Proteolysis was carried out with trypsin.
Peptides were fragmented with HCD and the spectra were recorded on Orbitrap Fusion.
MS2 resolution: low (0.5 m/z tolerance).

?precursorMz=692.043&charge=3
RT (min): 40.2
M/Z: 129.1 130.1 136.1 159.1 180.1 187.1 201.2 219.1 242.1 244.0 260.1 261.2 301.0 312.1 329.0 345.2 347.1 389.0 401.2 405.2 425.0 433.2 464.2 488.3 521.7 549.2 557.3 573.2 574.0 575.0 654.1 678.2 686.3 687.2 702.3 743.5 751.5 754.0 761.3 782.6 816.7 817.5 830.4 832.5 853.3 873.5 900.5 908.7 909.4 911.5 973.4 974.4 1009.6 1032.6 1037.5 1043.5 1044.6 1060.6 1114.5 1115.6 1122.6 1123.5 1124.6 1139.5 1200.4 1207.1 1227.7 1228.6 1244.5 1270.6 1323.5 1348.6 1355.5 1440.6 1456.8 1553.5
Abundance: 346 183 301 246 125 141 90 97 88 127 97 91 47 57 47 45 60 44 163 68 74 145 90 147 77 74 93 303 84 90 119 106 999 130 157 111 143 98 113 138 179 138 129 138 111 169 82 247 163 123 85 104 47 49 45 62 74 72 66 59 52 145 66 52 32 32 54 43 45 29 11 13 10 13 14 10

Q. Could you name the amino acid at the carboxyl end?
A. Arginine, written R.

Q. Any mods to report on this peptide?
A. No modification to report.

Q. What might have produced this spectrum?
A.
1. QEALVARYEALKEPMVAR (99%)

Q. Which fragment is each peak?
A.
ion	m/z
imm. Y	136.1
a3	301.0
b3-NH3	312.1
b3	329.0
y3	345.2
b4-NH3	425.0
y12+++	488.3
b9-H2O++	521.7
b10-H2O++	557.3
y5	573.2
y5 isotope	574.0
y11++	654.1
p-H2O+++	686.3
y6	702.3
b13++	751.5
y7	830.4
y15++	873.5
y17++	973.4
b9-NH3	1043.5
b9	1060.6
b10-NH3	1114.5
b10-NH3 isotope	1115.6
b11	1244.5

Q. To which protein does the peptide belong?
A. Spectrin alpha chain, non-erythrocytic 1 (Sptan1, P16546), residues 759 to 776.

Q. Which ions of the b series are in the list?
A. b3, b9, b11 and b13.

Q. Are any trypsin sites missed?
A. Missed cleavages: 2; C-terminal to R7 and K12.